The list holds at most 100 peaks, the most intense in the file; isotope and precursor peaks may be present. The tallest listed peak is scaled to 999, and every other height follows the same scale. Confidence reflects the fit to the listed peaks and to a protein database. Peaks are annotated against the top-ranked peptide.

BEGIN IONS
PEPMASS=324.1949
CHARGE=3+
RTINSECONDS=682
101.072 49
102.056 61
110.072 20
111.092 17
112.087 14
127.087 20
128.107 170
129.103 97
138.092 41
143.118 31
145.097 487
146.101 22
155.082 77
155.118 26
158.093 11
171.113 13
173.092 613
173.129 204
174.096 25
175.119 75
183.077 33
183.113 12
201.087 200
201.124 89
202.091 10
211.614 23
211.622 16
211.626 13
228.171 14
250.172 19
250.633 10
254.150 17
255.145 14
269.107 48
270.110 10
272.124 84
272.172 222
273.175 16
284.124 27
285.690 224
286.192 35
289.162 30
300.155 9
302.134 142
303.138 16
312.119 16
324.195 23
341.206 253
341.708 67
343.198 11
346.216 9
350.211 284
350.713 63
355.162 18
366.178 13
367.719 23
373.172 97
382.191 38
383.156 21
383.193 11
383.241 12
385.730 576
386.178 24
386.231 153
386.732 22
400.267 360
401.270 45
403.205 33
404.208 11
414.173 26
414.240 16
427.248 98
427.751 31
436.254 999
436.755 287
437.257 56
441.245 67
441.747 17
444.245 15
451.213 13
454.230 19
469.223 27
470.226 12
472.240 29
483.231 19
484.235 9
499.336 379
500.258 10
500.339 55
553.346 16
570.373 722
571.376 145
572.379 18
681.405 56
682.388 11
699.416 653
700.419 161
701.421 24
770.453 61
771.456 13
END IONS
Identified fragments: y8++ at 436.254, y5 at 570.373, int TA at 173.092, y7++ at 385.730, int TA-CO at 145.097, y4 at 499.336, y3 at 400.267, y8++ 13C at 436.755, y5++ at 285.690, y2 at 272.172, a2 at 173.129, int AE at 201.087, y7++ 13C at 386.231, y5 13C at 571.376, int TAE at 302.134, y8-H2O++ at 427.248, int TAEA at 373.172, b2 at 201.124, int AEA at 272.124, int TA-H2O at 155.082, y1 at 175.119, E immonium at 102.056, y7 at 770.453, y8++ 13C2 at 437.257, y4 13C at 500.339, y3 13C at 401.270, y5++ 13C at 286.192, int AE-H2O at 183.077, y8-H2O++ 13C at 427.751, int AV-CO at 143.118, b5 at 472.240, int TAE-H2O at 284.124, int TA 13C at 174.096, precursor+++ at 324.195, int TA-CO 13C at 146.101, y7++ 13C2 at 386.732, b5-H2O at 454.230, y4++ at 250.172, y5 13C2 at 572.379, b3-H2O at 254.150, int TAE 13C at 303.138, y2 13C at 273.175, y5-NH3 at 553.346, a5 at 444.245, y2-NH3 at 255.145, R-NH3 immonium at 112.087, int VK at 228.171, int AV at 171.113, y7 13C at 771.456, b2-H2O at 183.113, y3-NH3 at 383.241, y1-NH3 at 158.093, int AE 13C at 202.091, int EAV at 300.155
Potential peptides: {"VTAEAVKPR": 0.99}
Formula: C42H75N13O13
Calculated monoisotopic mass: 969.5607 Da
Precursor mass error: +2.2 ppm
Explained intensity: 73%
Backbone bonds with an ion: 7 of 8
Protein match: Leucine-rich repeat-containing protein 42 (LRRC42, Q9Y546)
Position in protein: 317-325
Observed mass: 969.563 Da

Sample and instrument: Sample origin: Homo sapiens. Sample details: strain: U2OS; material: cells; method: Q Exactive HF; fraction: F3. Digestion enzyme: trypsin. Fragment ions were generated by HCD.